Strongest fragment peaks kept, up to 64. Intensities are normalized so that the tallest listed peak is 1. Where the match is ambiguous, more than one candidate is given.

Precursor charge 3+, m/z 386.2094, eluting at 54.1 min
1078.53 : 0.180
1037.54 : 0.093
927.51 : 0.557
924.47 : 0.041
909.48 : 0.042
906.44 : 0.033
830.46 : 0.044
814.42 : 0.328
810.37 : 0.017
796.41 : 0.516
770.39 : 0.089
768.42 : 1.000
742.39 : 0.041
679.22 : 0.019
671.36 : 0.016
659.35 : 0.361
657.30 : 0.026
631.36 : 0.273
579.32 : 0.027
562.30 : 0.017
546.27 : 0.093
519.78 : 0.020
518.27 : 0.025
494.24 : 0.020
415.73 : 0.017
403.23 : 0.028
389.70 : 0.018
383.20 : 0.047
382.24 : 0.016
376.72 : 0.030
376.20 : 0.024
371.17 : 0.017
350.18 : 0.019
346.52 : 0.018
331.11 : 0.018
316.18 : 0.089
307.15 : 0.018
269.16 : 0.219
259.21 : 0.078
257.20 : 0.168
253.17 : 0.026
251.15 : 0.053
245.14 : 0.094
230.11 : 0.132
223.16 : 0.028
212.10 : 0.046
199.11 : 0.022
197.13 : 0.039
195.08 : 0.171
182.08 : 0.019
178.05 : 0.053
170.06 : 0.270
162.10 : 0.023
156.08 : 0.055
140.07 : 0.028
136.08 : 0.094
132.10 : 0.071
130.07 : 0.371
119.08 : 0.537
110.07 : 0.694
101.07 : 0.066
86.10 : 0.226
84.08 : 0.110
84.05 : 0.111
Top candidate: TQPERYIHL (confidence 99%)
Theoretical neutral mass: 1155.6037 Da
Matched intensity: 42%
Backbone bonds with an ion: 5 of 8
Protein's organism: Homo sapiens
Order taken from the database: T1-Q2, E4-Y6
Fragment ions: 132.10 (y(1)) | 269.16 (y(2)) | 382.24 (y(3)) | 415.73 (y(6) 2+) | 927.51 (y(7)) | 230.11 (b(2)) | 251.15 (y(2)-H2O) | 519.78 (y(8)-NH3 2+) | 212.10 (b(2)-H2O) | 383.20 (int PER) | 546.27 (int PERY) | 562.30 (int ERYI) | 659.35 (int PERYI) | 796.41 (int PERYIH) | 84.05 (imm. E-H2O) | 86.10 (imm. L/I) | 101.07 (imm. Q) | 110.07 (imm. H) | 136.08 (imm. Y)

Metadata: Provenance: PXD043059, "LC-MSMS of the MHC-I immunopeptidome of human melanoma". This one is from Homo sapiens. Conditions of this sample: extract: MHC class I immunoprecipitated peptides. The peptides under study were measured in the absence of a protease digestion step. Mass spectrometer: orbitrap.